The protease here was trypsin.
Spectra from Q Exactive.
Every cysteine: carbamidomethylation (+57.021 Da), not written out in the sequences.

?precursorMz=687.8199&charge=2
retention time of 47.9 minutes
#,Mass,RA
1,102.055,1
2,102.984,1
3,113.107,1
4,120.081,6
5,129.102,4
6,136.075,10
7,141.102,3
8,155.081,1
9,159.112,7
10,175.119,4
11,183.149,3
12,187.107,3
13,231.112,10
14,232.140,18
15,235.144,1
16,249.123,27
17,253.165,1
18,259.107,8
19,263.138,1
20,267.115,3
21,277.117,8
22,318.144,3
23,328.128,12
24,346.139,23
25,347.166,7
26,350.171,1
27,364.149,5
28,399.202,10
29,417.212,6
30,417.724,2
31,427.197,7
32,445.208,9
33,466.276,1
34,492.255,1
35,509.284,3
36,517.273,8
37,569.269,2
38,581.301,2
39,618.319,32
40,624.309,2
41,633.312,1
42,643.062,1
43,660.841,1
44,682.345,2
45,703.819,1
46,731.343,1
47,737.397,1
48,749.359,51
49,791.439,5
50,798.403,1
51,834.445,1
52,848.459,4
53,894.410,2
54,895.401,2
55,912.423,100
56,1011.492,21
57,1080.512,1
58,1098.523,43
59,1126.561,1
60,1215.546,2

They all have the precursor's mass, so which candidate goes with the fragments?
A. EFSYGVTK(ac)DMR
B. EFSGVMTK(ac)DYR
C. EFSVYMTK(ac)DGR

Select C (EFSVYMTK(ac)DGR).

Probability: 99%
Labelled peaks:
y1: 175.119
y2: 232.140
y3: 347.166
y4: 517.273
y5: 618.319
y6: 749.359
y7: 912.423
y8: 1011.492
y9: 1098.523
b2: 277.117
b3: 364.149
y6-H2O: 731.343
y7-H2O: 894.410
y7-NH3: 895.401
y9-H2O: 1080.512
b2-H2O: 259.107
b3-H2O: 346.139
b4-H2O: 445.208
a1: 102.055
a2: 249.123
internal SV-CO: 159.112
internal SV: 187.107
internal VY-CO: 235.144
internal VY: 263.138
internal SVY: 350.171
imm(F): 120.081
imm(Y): 136.075